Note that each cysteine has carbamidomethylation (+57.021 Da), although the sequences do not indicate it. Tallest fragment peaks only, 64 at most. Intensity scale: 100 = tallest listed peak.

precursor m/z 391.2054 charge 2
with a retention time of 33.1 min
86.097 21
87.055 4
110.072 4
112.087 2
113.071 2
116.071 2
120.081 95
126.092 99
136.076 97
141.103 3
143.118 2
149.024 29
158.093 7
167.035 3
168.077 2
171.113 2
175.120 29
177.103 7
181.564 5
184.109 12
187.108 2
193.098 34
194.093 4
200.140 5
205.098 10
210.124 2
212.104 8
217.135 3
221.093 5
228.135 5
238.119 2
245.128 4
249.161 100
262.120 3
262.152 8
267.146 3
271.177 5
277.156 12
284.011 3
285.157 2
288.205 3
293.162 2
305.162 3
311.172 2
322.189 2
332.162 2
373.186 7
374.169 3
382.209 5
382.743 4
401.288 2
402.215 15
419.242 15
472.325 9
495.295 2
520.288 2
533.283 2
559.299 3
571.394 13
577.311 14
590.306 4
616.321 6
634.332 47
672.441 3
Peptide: FGGTPFR
Confidence in the match: confident
Modified residues: none
Elemental formula: C37H52N10O9
Theoretical neutral mass: 780.3919 Da
Precursor mass error: +5.6 ppm
Cleavages seen: 6 of 6
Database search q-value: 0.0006
Species: Saccharomyces cerevisiae
Neutral mass: 780.396 Da
Assignments:
86.097 21 ?
87.055 4 ?
110.072 4 ?
112.087 2 imm. R-NH3
113.071 2 ?
116.071 2 ?
120.081 95 imm. F
126.092 99 ?
136.076 97 ?
141.103 3 ?
143.118 2 ?
149.024 29 ?
158.093 7 y1-NH3
167.035 3 ?
168.077 2 ?
171.113 2 ?
175.120 29 y1
177.103 7 a2
181.564 5 ?
184.109 12 ?
187.108 2 ?
193.098 34 ?
194.093 4 ?
200.140 5 ?
205.098 10 b2
210.124 2 ?
212.104 8 ?
217.135 3 ?
221.093 5 ?
228.135 5 ?
238.119 2 ?
245.128 4 ?
249.161 100 ?
262.120 3 b3
262.152 8 ?
267.146 3 ?
271.177 5 ?
277.156 12 ?
284.011 3 ?
285.157 2 ?
288.205 3 ?
293.162 2 ?
305.162 3 y2-NH3
311.172 2 ?
322.189 2 y2
332.162 2 ?
373.186 7 ?
374.169 3 ?
382.209 5 ?
382.743 4 ?
401.288 2 ?
402.215 15 y3-NH3
419.242 15 y3
472.325 9 ?
495.295 2 ?
520.288 2 y4
533.283 2 ?
559.299 3 y5-H2O
571.394 13 ?
577.311 14 y5
590.306 4 ?
616.321 6 y6-H2O
634.332 47 y6
672.441 3 ?

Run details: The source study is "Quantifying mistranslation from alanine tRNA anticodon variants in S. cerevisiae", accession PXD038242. Material from Saccharomyces cerevisiae was analysed. Experimental condition: material: cells; medium: medium lacking leucine and uracil. Digestion protease: trypsin. The measurements used Orbitrap Eclipse as the mass spectrometer and HCD for fragmentation.